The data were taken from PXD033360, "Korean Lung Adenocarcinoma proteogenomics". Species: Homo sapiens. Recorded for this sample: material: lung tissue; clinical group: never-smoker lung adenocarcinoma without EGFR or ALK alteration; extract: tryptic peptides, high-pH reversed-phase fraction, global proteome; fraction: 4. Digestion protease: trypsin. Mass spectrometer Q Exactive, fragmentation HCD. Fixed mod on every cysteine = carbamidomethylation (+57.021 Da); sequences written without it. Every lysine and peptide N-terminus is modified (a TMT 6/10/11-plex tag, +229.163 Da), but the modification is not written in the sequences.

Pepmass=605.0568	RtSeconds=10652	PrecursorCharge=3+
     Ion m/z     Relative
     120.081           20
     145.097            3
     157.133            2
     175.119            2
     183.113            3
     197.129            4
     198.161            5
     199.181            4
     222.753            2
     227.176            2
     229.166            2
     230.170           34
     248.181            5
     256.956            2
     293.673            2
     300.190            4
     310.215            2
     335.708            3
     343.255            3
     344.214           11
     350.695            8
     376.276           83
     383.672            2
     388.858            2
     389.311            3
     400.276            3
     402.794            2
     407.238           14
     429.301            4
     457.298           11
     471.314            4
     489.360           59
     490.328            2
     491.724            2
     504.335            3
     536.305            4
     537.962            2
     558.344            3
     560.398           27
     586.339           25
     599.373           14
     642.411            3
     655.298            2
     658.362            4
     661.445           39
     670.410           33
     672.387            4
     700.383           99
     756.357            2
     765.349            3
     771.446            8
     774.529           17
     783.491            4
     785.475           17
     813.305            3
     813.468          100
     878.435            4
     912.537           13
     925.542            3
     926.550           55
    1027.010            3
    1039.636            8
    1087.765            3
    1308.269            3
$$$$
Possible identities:
#1 NLQ(+0.98)NLLILTAIK: 98%
Mass error: -0.2 ppm
Bonds covered: 11 of 11
Neutral mass: 1812.149 Da
Order not fixed by the main ion series: none
Ion assignments: 376.276 y(1), 489.360 y(2), 560.398 y(3), 661.445 y(4), 774.529 y(5), 344.214 b(1), 457.298 b(2), 586.339 b(3), 700.383 b(4), 813.468 b(5), 926.550 b(6), 1039.636 b(7), 429.301 a(2), 558.344 a(3), 672.387 a(4), 785.475 a(5), 199.181 internal LL-CO, 227.176 internal LL, 230.170 whole tag